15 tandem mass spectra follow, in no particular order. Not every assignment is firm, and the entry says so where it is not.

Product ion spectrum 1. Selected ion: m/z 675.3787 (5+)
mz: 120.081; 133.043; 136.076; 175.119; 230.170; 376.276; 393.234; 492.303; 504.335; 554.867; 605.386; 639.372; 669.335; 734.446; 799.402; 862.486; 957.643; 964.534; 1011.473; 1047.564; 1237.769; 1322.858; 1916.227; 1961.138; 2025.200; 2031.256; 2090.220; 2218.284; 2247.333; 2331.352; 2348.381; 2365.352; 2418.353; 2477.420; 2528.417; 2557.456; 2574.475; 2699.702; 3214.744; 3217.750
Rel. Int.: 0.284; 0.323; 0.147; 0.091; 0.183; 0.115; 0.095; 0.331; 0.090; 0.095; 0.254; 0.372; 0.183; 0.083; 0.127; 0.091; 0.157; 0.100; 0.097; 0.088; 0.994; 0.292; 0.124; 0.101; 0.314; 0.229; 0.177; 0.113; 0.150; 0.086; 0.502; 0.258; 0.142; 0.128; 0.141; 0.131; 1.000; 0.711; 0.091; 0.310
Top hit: (tmt)-YVFC(cam)PETTDDEK(tmt)K(tmt)DLAIQK(tmt)R
Est. probability: 99%
Calculated monoisotopic mass: 3371.8571 Da
Interpreted peaks: y_16 (2574.475) | y_14 (2348.381) | b_3 (639.372) | b_2 (492.303) | imm. C(cam) (133.043) | imm. F (120.081) | y_11 (2031.256) | cleaved tag (230.170) | y_6 (957.643) | y_13 (2247.333) | imm. Y (136.076) | y_16-NH3 (2557.456) | y_15 (2477.420) | b_4 (799.402) | y_10 (1916.227) | b_1 (393.234) | y_1 (175.119) | y_14-NH3 (2331.352)

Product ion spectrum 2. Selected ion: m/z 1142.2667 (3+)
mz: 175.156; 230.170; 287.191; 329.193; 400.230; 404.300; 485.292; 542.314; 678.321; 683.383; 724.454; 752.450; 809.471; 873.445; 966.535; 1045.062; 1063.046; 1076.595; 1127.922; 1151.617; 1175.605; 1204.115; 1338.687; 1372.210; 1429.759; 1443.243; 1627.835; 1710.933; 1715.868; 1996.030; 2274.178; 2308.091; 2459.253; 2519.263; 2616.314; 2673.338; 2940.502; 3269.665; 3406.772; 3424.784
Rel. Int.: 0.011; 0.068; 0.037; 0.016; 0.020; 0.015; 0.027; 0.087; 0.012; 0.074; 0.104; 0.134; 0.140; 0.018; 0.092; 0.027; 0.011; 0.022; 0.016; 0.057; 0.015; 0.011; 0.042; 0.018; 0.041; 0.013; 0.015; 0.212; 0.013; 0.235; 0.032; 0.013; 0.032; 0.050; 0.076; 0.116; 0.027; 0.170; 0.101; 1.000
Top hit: no reliable match

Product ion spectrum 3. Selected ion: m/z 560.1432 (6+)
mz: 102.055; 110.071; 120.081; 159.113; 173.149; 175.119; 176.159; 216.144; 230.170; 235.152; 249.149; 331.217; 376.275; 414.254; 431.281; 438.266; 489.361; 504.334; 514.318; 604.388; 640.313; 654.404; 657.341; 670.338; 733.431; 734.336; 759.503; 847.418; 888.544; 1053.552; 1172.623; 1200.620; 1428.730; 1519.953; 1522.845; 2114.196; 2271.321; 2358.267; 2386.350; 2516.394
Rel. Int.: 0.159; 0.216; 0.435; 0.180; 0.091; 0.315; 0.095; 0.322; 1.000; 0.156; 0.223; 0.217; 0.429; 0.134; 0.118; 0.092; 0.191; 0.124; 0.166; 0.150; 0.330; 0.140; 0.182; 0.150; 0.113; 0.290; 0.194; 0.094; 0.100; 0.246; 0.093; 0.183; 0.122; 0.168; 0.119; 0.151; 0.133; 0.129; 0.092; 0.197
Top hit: no reliable match

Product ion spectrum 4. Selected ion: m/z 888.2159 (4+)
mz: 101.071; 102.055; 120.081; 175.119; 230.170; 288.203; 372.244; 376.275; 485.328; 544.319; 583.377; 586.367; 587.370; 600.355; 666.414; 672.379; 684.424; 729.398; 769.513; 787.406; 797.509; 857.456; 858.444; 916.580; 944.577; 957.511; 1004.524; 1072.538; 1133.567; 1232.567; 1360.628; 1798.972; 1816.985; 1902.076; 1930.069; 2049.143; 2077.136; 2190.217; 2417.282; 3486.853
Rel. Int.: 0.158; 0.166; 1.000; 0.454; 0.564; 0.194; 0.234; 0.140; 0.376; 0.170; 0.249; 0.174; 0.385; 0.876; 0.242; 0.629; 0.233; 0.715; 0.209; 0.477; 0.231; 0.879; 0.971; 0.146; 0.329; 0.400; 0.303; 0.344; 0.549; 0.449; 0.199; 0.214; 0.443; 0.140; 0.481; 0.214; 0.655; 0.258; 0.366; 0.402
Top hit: (tmt)-AALDEQFEPQK(tmt)TLFIQC(cam)DVADQQQLR
Est. probability: 99%
Calculated monoisotopic mass: 3548.8339 Da
Interpreted peaks: imm. F (120.081) | y_7 (858.444) | b_6 (857.456) | b_4 (600.355) | b_5 (729.398) | b_14 (2077.136) | y_5 (672.379) | cleaved tag (230.170) | b_8 (1133.567) | b_13 (1930.069) | y_6 (787.406) | y_1 (175.119) | y_10 (1232.567) | b_12 (1816.985) | y_8 (957.511) | int(QK(tmt)T) (587.370) | b_3 (485.328) | y_18 (2417.282) | y_9 (1072.538) | int(PQK(tmt)TLF) (944.577) | b_7 (1004.524) | b_15 (2190.217) | int(PQK(tmt)) (583.377) | b_2 (372.244) | int(PQK(tmt)T) (684.424) | int(PQK(tmt)TL) (797.509) | b_12-H2O (1798.972) | a_14 (2049.143) | y_11 (1360.628) | y_2 (288.203) | y_4 (544.319) | imm. E (102.055) | imm. Q (101.071) | a_13 (1902.076)

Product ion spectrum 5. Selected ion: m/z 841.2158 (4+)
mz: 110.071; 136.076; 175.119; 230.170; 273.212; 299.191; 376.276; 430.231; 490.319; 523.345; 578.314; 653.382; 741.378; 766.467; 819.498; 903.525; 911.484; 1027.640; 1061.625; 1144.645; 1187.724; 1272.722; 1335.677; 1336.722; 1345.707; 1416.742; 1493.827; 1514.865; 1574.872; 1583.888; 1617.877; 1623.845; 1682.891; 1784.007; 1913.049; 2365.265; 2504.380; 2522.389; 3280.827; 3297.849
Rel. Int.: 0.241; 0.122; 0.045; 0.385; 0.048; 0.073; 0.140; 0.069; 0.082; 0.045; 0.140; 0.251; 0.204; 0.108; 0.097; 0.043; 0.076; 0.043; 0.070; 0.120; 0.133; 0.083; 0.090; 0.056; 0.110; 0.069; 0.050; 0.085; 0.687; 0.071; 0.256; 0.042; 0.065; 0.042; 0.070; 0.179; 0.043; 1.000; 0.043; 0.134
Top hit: none found

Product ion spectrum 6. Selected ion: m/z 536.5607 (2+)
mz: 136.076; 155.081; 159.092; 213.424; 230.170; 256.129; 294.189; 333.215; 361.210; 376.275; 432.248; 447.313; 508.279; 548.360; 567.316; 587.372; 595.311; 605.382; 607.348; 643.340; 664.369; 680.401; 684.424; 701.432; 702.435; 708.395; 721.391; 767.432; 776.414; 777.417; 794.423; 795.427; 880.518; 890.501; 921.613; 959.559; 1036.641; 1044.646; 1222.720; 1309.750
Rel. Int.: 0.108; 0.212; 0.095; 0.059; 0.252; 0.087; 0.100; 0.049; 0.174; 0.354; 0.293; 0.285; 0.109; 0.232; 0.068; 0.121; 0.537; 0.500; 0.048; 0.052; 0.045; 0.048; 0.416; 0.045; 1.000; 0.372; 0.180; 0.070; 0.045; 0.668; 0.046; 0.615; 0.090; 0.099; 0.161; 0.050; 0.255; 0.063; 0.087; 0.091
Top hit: no confident match

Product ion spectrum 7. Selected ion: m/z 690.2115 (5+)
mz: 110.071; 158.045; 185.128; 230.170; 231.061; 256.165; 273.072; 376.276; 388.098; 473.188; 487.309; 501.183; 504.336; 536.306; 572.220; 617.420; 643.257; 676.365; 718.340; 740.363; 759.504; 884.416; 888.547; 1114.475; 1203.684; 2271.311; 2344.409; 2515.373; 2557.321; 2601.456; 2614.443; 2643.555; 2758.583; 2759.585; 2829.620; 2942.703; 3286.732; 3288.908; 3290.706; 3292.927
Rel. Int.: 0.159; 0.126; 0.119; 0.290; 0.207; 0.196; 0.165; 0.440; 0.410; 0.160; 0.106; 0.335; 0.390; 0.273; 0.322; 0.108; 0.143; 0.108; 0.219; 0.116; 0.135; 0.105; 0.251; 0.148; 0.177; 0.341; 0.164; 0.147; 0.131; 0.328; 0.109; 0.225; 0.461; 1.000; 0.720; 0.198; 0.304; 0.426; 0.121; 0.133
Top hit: (tmt)-GEMALK(tmt)DAK(tmt)NK(tmt)LEGLEDALQK(tmt)
Est. probability: 90%
Calculated monoisotopic mass: 3446.0193 Da
Interpreted peaks: b_17 (2759.585) | y_1 (376.276) | y_2 (504.336) | cleaved tag (230.170) | b_7 (1203.684) | y_3 (617.420) | y_2-NH3 (487.309)

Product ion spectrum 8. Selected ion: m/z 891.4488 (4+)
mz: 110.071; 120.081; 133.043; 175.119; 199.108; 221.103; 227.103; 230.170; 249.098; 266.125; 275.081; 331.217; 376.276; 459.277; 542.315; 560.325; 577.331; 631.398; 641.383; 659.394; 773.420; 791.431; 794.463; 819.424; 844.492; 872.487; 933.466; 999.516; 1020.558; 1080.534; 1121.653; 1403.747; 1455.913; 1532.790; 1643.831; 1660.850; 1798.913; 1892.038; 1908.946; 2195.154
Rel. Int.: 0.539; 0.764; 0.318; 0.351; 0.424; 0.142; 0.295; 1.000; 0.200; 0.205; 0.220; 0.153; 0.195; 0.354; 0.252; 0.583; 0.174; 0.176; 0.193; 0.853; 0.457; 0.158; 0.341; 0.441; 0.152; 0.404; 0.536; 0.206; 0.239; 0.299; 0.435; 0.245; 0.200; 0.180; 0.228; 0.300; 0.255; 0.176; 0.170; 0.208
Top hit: no peptide assigned

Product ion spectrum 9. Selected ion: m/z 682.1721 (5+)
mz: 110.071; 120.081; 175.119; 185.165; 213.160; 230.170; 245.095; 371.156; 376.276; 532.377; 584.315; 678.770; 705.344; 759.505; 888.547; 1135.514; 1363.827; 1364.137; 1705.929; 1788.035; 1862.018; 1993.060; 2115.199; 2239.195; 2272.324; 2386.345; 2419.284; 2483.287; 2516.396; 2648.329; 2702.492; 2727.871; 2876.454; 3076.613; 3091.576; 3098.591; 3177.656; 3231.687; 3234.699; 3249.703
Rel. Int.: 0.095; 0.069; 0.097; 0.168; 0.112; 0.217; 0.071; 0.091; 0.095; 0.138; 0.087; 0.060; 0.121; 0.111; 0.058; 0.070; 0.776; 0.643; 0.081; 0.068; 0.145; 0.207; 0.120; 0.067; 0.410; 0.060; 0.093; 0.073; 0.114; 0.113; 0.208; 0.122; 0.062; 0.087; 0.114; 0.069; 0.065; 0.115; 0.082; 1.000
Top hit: (tmt)-TMQDSVEDFK(tmt)TK(tmt)YEEEINK(tmt)R
Est. probability: 90%
Calculated monoisotopic mass: 3405.8261 Da
Interpreted peaks: y_12 (2272.324) | cleaved tag (230.170) | y_16 (2702.492) | y_2 (532.377) | b_4 (705.344) | y_14 (2516.396) | b_16 (2648.329) | y_4 (759.505) | y_1 (175.119) | y_19 (3076.613) | b_8 (1135.514) | imm. F (120.081) | p-NH3⁵⁺ (678.770) | y_5 (888.547)

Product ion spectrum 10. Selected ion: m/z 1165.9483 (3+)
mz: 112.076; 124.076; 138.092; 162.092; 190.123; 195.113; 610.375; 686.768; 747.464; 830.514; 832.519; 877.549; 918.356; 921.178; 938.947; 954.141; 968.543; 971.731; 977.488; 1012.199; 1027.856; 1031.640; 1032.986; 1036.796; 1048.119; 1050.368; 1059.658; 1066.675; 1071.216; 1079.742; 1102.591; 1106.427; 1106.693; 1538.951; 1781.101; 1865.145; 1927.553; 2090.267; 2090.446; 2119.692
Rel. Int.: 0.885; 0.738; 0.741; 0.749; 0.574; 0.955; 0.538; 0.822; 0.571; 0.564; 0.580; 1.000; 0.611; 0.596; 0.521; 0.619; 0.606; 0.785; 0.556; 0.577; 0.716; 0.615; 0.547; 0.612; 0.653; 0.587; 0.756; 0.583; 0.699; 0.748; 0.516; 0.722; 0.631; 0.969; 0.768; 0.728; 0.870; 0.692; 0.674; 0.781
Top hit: no peptide assigned

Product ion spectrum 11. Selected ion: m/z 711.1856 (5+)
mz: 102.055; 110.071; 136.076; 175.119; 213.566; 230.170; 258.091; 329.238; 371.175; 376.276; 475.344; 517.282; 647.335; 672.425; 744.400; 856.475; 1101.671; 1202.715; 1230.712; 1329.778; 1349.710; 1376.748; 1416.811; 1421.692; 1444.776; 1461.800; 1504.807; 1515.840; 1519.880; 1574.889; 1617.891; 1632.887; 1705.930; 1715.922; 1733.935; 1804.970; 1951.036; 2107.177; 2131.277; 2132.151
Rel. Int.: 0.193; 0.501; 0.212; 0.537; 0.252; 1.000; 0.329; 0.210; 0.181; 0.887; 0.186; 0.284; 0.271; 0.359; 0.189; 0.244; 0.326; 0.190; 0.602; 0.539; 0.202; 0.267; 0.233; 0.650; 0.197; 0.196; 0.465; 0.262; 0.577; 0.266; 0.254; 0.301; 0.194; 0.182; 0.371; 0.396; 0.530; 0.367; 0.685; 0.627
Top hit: no confident match

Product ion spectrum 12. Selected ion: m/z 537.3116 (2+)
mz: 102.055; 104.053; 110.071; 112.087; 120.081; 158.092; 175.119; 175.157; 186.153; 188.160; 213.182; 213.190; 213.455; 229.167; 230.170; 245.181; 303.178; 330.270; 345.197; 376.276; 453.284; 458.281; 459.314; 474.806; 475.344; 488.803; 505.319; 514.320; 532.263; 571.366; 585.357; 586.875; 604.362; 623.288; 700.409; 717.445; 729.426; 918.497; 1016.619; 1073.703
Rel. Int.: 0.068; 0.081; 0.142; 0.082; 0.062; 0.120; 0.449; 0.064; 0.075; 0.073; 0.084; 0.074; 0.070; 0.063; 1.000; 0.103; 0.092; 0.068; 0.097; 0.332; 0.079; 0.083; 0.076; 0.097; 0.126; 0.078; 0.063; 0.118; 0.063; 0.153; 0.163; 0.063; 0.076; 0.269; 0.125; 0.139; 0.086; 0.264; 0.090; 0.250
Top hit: (tmt)-DLLAEQR
Est. probability: 45%
Lower-ranked matches: (tmt)-DILEQAR (10%); (tmt)-DLLPSGSR (5%); something unlisted (40%)
Interpreted peaks for the first candidate: cleaved tag (230.170) | y_1 (175.119) | b_3 (571.366) | y_1-NH3 (158.092) | b_1 (345.197) | y_2 (303.178) | y_6 (729.426) | b_2 (458.281) | imm. R-NH3 (112.087) | imm. E (102.055)

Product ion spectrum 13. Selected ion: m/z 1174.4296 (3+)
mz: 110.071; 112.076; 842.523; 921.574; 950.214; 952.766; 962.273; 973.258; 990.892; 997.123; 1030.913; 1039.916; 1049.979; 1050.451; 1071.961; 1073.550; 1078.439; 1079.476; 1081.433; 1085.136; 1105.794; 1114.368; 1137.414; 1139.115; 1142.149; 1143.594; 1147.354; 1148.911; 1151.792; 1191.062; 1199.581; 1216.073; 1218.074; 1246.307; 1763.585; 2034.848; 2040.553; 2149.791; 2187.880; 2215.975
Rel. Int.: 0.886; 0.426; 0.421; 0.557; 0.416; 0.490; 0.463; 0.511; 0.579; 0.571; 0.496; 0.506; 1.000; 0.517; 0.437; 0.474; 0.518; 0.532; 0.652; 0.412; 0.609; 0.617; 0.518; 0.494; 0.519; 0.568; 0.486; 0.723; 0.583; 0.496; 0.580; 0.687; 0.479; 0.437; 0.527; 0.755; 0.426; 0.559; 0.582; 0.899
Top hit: no peptide assigned

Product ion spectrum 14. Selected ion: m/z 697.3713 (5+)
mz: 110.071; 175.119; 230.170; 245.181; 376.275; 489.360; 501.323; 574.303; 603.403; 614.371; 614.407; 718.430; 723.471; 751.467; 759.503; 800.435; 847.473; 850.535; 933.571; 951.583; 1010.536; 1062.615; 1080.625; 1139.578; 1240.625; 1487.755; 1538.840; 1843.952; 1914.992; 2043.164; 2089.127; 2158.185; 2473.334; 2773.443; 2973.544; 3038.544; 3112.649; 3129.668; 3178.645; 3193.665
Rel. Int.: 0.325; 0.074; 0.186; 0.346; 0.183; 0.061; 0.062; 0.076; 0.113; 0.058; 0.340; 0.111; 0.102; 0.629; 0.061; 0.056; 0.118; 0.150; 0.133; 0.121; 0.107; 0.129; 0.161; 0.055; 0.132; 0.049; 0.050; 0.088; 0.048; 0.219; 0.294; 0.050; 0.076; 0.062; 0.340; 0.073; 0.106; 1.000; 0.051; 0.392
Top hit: unassigned

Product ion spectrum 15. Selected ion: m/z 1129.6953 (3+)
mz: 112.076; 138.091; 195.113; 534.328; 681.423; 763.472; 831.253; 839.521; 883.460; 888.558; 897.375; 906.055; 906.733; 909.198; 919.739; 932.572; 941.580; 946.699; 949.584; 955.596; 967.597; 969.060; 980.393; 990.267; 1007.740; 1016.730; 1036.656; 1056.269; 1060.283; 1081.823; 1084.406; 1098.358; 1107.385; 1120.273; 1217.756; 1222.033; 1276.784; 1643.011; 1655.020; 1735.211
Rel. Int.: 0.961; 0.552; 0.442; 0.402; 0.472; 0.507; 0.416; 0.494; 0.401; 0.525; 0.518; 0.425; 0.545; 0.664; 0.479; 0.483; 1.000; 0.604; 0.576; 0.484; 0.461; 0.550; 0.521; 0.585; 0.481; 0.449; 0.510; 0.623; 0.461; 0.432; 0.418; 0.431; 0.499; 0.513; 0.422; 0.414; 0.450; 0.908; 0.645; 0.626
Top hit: unassigned

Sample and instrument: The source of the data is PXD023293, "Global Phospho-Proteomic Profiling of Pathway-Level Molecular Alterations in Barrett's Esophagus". The sample material stems from Homo sapiens. For digestion, trypsin was used. Run on Q Exactive HF-X. Charge deconvolution was applied to those fragments whose charge was readable.